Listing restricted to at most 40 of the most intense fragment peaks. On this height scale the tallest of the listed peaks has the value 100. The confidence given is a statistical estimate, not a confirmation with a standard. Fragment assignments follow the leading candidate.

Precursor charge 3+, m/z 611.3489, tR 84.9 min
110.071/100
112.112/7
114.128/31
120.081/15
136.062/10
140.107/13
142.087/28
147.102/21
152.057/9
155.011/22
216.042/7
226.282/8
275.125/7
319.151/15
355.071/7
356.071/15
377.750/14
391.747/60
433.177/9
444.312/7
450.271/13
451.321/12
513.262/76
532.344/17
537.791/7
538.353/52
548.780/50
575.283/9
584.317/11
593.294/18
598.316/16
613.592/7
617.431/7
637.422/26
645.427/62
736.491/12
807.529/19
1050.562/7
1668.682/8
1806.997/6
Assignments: 451.321 [y1 +K[TMTpro]] | 538.353 [y2 +S] | 637.422 [y3 +V] | 736.491 [y4 +V] | 807.529 [y5 +A] | 1050.562 [y6 +Y[Phospho]] | 532.344 [b2 +[TMTpro]-LN] | 645.427 [b3 +L] | 391.747 [b4^2 +H] | 513.262 [b5^2 +Y[Phospho]] | 548.780 [b6^2 +A] | 598.316 [b7^2 +V] | 617.431 [a3] | 110.071 [Imm-H] | 216.042 [Imm-Y(ph)]
Candidates, best first:
1. [TMTpro]-LNLHY[Phospho]AVVSK[TMTpro], probability 99%
Mods: a TMTpro tag on the N-terminus, phosphorylation on Y5 and a TMTpro tag on K10
Formula: C69[13C]14H137N16[15N]4O23P
Calculated mass: 1831.0254 Da
Mass error: -0.3 ppm
Matched intensity: 62%
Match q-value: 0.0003
Protein: Glutamine--tRNA ligase (QARS1, P47897)
Location: 487-496
Organism: Homo sapiens

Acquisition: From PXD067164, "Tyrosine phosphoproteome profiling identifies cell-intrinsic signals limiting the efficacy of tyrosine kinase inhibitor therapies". The sample derives from Homo sapiens. Tyrosine phosphoproteome profiling of tyrosine kinase-driven non-small cell lung cancer cell lines that are tolerant or sensitive to genotype-matched kinase inhibitors (MET, ALK, EGFR), comparing basal and inhibitor-treated phosphotyrosine signaling. Each run is one TMTpro multiplex combining several cell lines and treatment conditions for one driver kinase. Experimental condition: material: cultured cancer cells; medium: RPMI-1640 with 10% FBS; extract: phosphotyrosine peptide immunoprecipitation then Fe-NTA enrichment. Protein cleavage by trypsin. Setup: Orbitrap Exploris 480, HCD.